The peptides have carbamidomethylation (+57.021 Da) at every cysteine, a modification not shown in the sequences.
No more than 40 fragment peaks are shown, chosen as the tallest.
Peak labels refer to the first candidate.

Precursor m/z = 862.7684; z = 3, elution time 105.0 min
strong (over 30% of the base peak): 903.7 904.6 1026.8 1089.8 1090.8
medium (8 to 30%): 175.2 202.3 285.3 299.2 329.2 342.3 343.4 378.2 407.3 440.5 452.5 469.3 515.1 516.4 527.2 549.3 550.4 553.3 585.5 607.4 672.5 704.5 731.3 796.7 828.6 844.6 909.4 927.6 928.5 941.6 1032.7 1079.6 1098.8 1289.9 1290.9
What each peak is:
175.2 → y1
407.3 → y3
452.5 → y8^2
672.5 → b7
828.6 → b9
903.7 → y8
904.6 → y8 iso1
927.6 → b10
1026.8 → b11
1032.7 → y9
1089.8 → y10
1289.9 → y12
1290.9 → y12 iso1
Plausible peptides:
#1 PVSMGEAVGVVAAESIGEPGTQLTMR (confidence 90%)
Theoretical neutral mass: 2585.2829 Da
Precursor error: +0.2 ppm
Matched intensity: 50%
Backbone bonds with an ion: 10 of 25
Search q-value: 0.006
Protein match: DNA-directed RNA polymerase subunit beta' (rpoC, Q9RVW0)
Protein's organism: Deinococcus radiodurans
Measured neutral mass: 2585.283 Da
Residues the ladder does not order: P1-A7, V8-G9, A12-E14, S15-I16, P19-L23, T24-M25

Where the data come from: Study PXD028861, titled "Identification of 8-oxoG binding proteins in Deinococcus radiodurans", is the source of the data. The biological source of the sample is Deinococcus radiodurans R1 = ATCC 13939 = DSM 20539. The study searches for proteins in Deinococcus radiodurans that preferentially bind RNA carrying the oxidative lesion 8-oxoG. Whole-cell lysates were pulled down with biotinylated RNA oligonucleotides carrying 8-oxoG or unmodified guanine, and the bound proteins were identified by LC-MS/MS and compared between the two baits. Sample details: strain: R1 (ATCC 13939); material: whole-cell lysate; genotype: wild type; treatment: 8-oxoG-modified RNA bait; medium: TGY; time: harvested at OD600 0.8; extract: RNA affinity pull-down eluate. Cleaved with trypsin. The fragments were produced by HCD. Fragment m/z values are accurate only to about 0.5.